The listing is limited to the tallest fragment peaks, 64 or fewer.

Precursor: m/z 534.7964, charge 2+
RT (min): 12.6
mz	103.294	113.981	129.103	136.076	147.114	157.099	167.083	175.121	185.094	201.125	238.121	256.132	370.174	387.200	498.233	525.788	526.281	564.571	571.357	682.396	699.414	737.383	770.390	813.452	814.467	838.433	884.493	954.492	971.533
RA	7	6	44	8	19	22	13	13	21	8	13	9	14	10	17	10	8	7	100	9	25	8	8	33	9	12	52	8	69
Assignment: PSANQPLSVR
Reliability: 0.99
Competing matches: none
Modified residues: none
Chemical formula: C45H77N15O15
Calculated monoisotopic mass: 1067.5724 Da
Backbone bonds with an ion: 6 of 9
Neutral mass: 1067.578 Da
Annotation:
m/z 157.10: a2
m/z 167.08: b2-H2O
m/z 175.12: y1
m/z 185.09: b2
m/z 201.13: int LS
m/z 238.12: b3-H2O
m/z 256.13: b3
m/z 370.17: b4
m/z 498.23: b5
m/z 525.79: precursor-H2O++
m/z 526.28: precursor-NH3++
m/z 571.36: y5
m/z 682.40: y6-NH3
m/z 699.41: y6
m/z 813.45: y7
m/z 884.49: y8
m/z 954.49: y9-NH3
m/z 971.53: y9

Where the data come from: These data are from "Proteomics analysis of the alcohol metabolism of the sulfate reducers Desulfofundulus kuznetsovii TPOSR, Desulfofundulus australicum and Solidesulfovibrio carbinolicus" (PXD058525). Digestion enzyme: trypsin. MS instrument: Orbitrap Exploris 480 | fragmentation: HCD.